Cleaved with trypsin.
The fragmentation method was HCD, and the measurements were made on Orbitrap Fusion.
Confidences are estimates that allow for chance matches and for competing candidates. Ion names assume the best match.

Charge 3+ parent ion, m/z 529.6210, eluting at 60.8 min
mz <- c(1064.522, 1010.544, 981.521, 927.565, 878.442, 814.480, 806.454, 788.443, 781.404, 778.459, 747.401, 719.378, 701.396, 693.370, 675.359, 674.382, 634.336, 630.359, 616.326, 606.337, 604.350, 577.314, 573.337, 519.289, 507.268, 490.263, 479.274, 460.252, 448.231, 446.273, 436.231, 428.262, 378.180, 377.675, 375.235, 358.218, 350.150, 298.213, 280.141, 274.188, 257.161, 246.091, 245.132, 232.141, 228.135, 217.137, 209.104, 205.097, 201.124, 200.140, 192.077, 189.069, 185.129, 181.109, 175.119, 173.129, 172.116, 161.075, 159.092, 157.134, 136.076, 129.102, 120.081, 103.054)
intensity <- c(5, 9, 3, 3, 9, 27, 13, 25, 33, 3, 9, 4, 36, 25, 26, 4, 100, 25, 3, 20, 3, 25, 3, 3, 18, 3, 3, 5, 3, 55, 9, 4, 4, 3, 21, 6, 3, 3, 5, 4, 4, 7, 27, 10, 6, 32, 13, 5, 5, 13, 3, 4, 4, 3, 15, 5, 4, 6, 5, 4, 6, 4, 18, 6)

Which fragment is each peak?
120.08  immonium F
157.13  IA-CO internal
161.08  GM-CO internal
173.13  SL-CO internal
175.12  y1
181.11  AH-CO internal
185.13  IA internal
189.07  GM internal
200.14  a2
201.12  SL internal
205.10  FG internal
209.10  AH internal
228.14  b2
245.13  b5-H2O 2+
257.16  y2-NH3
274.19  y2
280.14  AHA internal
375.24  y3
428.26  y4-H2O
436.23  b4
446.27  y4
479.27  a5
507.27  b5
577.31  y5
606.34  b6
616.33  y6-H2O
634.34  y6
675.36  b7-H2O
693.37  b7
778.46  a8
781.40  y7
788.44  b8-H2O
806.45  b8
981.52  y9
1010.54  b10

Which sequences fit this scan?
NIAHAVSLFGMATVR
Confidence: 0.99
Looks chimeric with: MLIAGLIDGR [z=2] - y2 232.14, b3 358.22, y4 460.25, y5 573.34, y6 630.36, y7 701.40, y8 814.48, y9 927.57